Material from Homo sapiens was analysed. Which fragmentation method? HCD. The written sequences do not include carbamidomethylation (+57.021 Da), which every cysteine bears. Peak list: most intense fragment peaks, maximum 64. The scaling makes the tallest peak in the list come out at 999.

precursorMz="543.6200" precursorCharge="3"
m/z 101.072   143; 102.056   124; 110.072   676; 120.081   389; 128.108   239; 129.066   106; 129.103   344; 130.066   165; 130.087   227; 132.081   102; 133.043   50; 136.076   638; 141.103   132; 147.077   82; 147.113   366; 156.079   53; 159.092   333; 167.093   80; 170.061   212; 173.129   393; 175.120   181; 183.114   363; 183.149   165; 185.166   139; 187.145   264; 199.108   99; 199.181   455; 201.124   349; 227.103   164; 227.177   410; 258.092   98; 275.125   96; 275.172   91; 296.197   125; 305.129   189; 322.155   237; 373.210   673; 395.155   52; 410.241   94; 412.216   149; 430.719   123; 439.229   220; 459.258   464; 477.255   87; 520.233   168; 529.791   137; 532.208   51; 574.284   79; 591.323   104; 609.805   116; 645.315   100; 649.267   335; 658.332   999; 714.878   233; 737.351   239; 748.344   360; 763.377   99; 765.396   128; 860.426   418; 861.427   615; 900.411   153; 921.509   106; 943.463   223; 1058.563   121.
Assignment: VTLPCHHQLGLPEK [fairly confident]
Modifications: only the fixed ones
Monoisotopic mass: 1627.8504 Da
Bond coverage: 8 of 13
Taxon: Homo sapiens
Neutral mass: 1627.838 Da
Identified fragments:
147.11: y1
373.21: y3
921.51: y8
1058.56: y9
529.79: y9++
609.81: y10++
658.33: y11++
714.88: y12++
765.40: y13++
201.12: b2
129.10: y1-H2O
130.09: y1-NH3
130.07: y2-NH3++
183.11: b2-H2O
296.20: b3-H2O
173.13: a2
532.21: int(PCHH)
101.07: immonium Q
102.06: immonium E
110.07: immonium H
133.04: immonium C(cam)